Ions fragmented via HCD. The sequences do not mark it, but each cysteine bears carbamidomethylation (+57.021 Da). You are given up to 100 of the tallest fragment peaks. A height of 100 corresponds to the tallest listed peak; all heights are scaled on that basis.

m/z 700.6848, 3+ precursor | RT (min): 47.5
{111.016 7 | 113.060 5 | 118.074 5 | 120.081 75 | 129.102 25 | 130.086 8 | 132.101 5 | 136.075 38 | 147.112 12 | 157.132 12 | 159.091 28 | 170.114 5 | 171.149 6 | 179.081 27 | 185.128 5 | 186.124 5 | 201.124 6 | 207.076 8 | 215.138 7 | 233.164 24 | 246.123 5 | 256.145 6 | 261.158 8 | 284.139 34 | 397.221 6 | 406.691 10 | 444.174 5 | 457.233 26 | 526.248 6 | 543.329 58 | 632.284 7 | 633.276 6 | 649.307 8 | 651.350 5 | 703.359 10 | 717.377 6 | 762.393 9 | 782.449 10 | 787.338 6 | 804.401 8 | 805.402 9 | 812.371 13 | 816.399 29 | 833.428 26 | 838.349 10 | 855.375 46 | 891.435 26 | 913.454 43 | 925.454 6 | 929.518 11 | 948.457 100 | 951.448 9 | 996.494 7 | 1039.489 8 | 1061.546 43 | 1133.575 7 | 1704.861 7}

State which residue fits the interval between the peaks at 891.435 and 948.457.
gap=57.022; residue=glycine (G); residue mass=57.021

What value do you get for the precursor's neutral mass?
That works out to 2099.033 Da: (m/z − 1.00728) × 3.

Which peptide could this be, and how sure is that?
{"[Carbamyl]-YGKWYNLAIGSTCPWLK": 0.99}

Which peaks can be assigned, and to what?
129.102 is y1-18, 130.086 is y1-17, 136.075 is imm. Y, 147.112 is y1, 157.132 is int(LA-28), 159.091 is imm. W, 179.081 is a1, 185.128 is int(LA), 186.124 is int(GK), 207.076 is b1, 256.145 is int(PW-28), 284.139 is int(PW), 397.221 is int(PWL), 543.329 is y4, 703.359 is y5, 804.401 is y6, 838.349 is b6-17, 855.375 is b6, 891.435 is y7, 948.457 is y8, 951.448 is b7-17, 1039.489 is b8, 1061.546 is y9